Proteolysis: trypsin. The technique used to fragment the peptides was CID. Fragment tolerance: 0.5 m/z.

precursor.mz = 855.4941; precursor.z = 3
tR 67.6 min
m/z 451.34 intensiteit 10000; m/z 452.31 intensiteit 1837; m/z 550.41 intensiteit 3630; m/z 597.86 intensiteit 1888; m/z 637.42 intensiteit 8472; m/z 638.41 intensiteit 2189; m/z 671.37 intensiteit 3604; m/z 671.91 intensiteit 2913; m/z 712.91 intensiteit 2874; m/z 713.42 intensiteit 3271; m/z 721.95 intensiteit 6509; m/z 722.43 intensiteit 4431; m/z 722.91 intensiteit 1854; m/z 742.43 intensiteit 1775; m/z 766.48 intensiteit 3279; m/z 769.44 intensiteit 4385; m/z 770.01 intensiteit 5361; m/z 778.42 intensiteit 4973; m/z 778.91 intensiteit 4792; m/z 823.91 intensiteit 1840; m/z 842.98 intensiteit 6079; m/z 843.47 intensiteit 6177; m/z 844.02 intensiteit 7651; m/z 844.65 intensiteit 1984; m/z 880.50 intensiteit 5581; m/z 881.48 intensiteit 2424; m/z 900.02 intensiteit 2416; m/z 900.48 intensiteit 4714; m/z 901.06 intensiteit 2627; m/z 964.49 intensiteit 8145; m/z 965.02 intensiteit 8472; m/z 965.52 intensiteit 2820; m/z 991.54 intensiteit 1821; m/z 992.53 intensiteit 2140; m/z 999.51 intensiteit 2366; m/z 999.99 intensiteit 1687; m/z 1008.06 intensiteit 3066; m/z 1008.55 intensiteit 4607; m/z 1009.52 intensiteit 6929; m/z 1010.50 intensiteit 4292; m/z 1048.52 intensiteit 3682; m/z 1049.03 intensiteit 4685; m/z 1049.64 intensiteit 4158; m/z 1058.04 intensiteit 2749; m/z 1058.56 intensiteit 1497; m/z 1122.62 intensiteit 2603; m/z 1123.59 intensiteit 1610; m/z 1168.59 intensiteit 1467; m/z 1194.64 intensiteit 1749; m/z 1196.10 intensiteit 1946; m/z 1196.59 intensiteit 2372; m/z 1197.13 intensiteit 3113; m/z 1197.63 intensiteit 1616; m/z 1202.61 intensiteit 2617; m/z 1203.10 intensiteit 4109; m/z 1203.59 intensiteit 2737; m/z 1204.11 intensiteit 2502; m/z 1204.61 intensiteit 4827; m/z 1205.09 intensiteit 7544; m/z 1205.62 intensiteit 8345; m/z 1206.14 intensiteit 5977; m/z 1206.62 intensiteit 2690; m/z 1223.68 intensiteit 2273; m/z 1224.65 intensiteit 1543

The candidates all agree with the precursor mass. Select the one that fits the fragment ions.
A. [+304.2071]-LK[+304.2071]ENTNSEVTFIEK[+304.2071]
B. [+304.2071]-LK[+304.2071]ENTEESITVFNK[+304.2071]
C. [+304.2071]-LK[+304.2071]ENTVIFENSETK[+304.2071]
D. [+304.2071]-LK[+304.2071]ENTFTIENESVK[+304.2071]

Answer: D ([+304.2071]-LK[+304.2071]ENTFTIENESVK[+304.2071]). Number of matched b and y ions: 4 for A, 6 for B, 4 for C and 18 for D.

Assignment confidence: 99%
Interpreted peaks: y1 at 451.34 | y1 iso1 at 452.31 | y2 at 550.41 | b5++ at 597.86 | y3 at 637.42 | y3 iso1 at 638.41 | b6++ at 671.37 | b7-H2O++ at 712.91 | b7++ at 721.95 | y4 at 766.48 | b8++ at 778.42 | b9++ at 843.47 | y5 at 880.50 | y5 iso1 at 881.48 | b10++ at 900.48 | b11++ at 965.02 | y6-H2O at 991.54 | y6-NH3 at 992.53 | b12++ at 1008.55 | y6 at 1009.52 | y6 iso1 at 1010.50 | b13++ at 1058.04 | y7 at 1122.62 | y7 iso1 at 1123.59 | b5 at 1194.64 | y8 at 1223.68 | y8 iso1 at 1224.65